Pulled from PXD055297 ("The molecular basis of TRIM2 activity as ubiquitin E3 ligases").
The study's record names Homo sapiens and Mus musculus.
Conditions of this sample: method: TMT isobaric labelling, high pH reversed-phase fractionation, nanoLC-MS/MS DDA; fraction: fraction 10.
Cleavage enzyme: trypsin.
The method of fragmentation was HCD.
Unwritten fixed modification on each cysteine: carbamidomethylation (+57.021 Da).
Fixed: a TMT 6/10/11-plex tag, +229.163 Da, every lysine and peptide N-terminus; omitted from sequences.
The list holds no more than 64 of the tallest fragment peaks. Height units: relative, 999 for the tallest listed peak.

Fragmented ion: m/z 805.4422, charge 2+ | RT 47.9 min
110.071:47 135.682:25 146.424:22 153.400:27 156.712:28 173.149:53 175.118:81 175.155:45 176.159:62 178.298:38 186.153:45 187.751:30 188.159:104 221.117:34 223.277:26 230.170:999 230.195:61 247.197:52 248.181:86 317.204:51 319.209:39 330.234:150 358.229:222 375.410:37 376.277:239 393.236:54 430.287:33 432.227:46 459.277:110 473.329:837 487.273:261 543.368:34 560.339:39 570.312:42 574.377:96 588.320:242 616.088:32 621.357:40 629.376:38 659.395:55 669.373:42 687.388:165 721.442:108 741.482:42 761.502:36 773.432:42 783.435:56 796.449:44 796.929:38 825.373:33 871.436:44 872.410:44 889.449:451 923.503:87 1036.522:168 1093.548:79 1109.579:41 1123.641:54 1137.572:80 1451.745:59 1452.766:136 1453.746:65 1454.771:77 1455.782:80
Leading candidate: QETVSDFTPK (confident)
Formula: C66[13C]8H118N14[15N]2O23
Monoisotopic mass: 1608.8765 Da
Cleavages seen: 8 of 9
Protein's organism: Mus musculus
Measured neutral mass: 1608.870 Da
Stretches of unproven order: S5-D6
Peaks accounted for: cleaved tag = 230.170, a1 = 330.234, b1 = 358.229, y1 = 376.277, a2 = 459.277, y2 = 473.329, b2 = 487.273, b3-H2O = 570.312, y3 = 574.377, b3 = 588.320, a4 = 659.395, b4-H2O = 669.373, b4 = 687.388, y4 = 721.442, precursor-H2O++ = 796.449, precursor-NH3++ = 796.929, b6-H2O = 871.436, b6 = 889.449, y6 = 923.503, b7 = 1036.522, b8 = 1137.572